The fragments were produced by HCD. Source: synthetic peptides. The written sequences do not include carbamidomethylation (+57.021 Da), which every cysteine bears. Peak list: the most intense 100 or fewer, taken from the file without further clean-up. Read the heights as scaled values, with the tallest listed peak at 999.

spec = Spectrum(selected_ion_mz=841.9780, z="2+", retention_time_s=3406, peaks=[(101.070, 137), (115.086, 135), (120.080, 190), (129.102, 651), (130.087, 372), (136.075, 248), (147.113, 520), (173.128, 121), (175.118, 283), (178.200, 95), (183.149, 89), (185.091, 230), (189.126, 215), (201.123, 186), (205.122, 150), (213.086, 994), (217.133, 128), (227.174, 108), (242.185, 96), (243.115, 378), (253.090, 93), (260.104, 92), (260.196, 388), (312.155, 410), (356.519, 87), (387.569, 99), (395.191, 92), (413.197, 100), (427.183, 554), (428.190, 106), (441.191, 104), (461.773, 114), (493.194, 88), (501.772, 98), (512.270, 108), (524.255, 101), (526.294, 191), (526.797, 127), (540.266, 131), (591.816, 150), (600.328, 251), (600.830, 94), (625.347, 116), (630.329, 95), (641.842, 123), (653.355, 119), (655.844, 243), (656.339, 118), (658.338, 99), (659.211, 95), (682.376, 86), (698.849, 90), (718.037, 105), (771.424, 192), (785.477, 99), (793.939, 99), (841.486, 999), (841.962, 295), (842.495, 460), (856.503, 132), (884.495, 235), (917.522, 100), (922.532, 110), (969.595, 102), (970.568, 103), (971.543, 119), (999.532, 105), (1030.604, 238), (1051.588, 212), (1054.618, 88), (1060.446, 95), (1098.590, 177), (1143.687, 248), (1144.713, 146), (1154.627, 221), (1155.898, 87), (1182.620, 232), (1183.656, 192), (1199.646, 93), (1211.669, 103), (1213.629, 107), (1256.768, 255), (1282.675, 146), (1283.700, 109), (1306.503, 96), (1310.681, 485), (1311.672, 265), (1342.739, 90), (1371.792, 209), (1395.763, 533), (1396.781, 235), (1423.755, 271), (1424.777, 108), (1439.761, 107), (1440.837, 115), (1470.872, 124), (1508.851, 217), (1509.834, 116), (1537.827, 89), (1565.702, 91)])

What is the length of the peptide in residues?
Residue count: 14.

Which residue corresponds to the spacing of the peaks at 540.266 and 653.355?
Measured gap 113.089 versus residue mass 113.084: a match to leucine or isoleucine (L/I).

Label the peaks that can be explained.
y1 +K = 147.113, y2 +L = 260.196, y7 = 917.522, y8 +L = 1030.604, y9 +L = 1143.687, y10 +L = 1256.768, y11 +D = 1371.792, y12 +V = 1470.872, b2 +PD = 213.086, b3 +V = 312.155, b4 +D = 427.183, b5 +L = 540.266, b6 +L = 653.355, b8 +LR = 922.532, b8^2 = 461.773, b9 +E = 1051.588, b9^2 = 526.294, b10 +M = 1182.620, b10^2 = 591.816, b11 +Q = 1310.681, b11^2 = 655.844, b12 +L = 1423.755, y1-18 = 129.102, y1-17 = 130.087, y2-18 = 242.185, a2 = 185.091, a5 = 512.270, a10 = 1154.627, a11 = 1282.675, a12 = 1395.763, imm. Q = 101.070, b4 iso1 = 428.190, b9^2 iso1 = 526.797

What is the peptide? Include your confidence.
PDVDLLLREMQLLK
P(correct): 99%

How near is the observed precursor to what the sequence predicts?
Compared with the calculated m/z (841.9791), the error amounts to -1.3 ppm.

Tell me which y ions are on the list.
y1, y2, y7, y8, y9, y10, y11 and y12.